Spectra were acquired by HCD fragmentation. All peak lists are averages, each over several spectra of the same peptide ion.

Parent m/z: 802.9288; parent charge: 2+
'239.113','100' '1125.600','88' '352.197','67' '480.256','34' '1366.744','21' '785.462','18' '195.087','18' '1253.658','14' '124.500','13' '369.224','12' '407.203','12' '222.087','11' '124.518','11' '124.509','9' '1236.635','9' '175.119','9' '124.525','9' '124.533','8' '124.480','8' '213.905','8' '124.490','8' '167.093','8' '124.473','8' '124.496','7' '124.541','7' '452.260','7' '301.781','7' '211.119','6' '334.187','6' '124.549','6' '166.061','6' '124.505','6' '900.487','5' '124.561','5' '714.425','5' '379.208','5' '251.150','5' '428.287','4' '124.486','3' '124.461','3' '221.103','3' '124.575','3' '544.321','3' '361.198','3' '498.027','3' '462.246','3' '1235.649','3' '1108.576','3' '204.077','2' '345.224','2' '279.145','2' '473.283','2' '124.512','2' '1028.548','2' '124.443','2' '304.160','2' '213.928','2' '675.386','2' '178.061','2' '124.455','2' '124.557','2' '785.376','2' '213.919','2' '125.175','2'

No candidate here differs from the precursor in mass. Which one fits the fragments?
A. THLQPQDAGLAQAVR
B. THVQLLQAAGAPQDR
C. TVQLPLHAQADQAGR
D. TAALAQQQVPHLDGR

A fits best. Matching the b and y ions to the spectrum gives 14 for A, 4 for B, 1 for C and 1 for D.

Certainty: 99%
Identified fragments: 175.119 [y1], 211.119 [a2], 221.103 [b2-H2O], 239.113 [b2], 251.150 [internal HL], 334.187 [b3-H2O], 345.224 [y3], 352.197 [b3], 379.208 [internal HLQ], 452.260 [a4], 462.246 [b4-H2O], 473.283 [y4], 480.256 [b4], 544.321 [y5], 714.425 [y7], 785.462 [y8], 900.487 [y9], 1028.548 [y10], 1108.576 [y11-NH3], 1125.600 [y11], 1235.649 [y12-H2O], 1236.635 [y12-NH3], 1253.658 [y12], 1366.744 [y13]